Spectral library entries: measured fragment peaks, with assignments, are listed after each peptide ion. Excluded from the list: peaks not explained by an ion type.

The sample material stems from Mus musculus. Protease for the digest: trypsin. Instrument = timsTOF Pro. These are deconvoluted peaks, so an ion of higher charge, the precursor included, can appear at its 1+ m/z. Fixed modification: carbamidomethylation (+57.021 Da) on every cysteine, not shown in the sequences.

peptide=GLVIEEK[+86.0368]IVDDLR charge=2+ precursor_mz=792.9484
270.179 [24] b3
383.266 [10] b4
484.310 [7] a5
512.303 [11] b5
518.256 [38] y4
617.324 [76] y5
641.348 [31] b6
707.881 [8] y11²⁺
730.411 [95] y6
944.544 [55] y7
968.568 [27] b8
1067.625 [11] b9
1073.585 [89] y8
1184.609 [14] y9-H2O
1202.628 [75] y9
1297.688 [7] b11
1315.715 [100] y10
1584.892 [99] precursor
Confidence: fairly high, 90%